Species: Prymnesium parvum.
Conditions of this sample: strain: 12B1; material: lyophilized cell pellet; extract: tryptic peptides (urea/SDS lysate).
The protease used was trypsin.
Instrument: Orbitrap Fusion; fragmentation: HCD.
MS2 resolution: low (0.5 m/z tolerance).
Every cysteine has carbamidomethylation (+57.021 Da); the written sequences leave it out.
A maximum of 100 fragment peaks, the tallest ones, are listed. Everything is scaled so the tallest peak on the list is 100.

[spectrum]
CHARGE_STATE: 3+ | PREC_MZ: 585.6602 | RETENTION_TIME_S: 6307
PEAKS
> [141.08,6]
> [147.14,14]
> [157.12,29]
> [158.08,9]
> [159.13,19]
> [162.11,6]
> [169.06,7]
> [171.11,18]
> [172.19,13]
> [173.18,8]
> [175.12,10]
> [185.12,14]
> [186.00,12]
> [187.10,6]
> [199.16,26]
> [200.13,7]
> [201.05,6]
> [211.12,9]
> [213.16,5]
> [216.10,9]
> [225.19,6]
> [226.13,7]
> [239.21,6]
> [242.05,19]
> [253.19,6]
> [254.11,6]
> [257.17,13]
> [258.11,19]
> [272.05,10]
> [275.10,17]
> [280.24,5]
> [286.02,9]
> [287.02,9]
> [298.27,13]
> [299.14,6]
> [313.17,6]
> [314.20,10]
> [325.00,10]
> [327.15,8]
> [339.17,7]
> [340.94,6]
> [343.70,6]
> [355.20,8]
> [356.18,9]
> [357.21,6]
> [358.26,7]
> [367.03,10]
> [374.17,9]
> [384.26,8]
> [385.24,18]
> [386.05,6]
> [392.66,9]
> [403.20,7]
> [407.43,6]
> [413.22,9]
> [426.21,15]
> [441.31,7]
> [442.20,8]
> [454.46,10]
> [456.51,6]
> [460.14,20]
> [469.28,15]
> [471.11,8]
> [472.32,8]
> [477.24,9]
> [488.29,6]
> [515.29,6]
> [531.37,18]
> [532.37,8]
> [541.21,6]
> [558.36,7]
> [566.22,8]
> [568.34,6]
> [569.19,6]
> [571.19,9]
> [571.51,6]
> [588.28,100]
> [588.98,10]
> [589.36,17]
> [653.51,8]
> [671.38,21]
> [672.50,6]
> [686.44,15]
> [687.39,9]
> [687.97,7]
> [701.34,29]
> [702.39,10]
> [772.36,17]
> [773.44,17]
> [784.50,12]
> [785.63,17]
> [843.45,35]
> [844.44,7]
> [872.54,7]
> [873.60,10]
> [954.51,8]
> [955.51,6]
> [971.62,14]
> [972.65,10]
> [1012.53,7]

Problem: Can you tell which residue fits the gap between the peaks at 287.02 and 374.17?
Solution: They sit 87.15 apart, and that matches serine (S) (residue mass 87.03).

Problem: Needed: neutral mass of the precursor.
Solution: 1753.959 Da; that is (m/z − 1.00728) times 3.

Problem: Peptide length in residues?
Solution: A total of 18 residues.

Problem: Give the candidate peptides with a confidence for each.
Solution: ASQSLALLQAALGAGQQK
Estimated probability: 99%
Next best: none

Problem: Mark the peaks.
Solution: 588.28 is y6; 843.45 is y9; 701.34 is y7; 671.38 is b7; 460.14 is y4; 159.13 is b2; 258.11 is y2-NH3; 531.37 is y5; 385.24 is y3-H2O; 275.10 is y2; 772.36 is y8; 469.28 is b5-H2O; 971.62 is y10; 147.14 is y1; 784.50 is b8; 972.65 is y10 iso1; 702.39 is y7 iso1; 356.18 is b4-H2O; 287.02 is b3; 374.17 is b4; 442.20 is y4-H2O; 532.37 is y5 iso1; 844.44 is y9 iso1; 558.36 is b6; 403.20 is y3; 386.05 is y3-H2O iso1; 541.21 is b6-NH3; 141.08 is b2-H2O; 672.50 is b7 iso1

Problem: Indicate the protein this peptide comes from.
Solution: ubiquitinyl hydrolase 1 (AB1Y20_014561, A0AB34IED0), residues 2925 to 2942.

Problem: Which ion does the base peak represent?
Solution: m/z 588.28 = y6; the last 6 residues (GAGQQK), charge 1+.

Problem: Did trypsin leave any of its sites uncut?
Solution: There are none.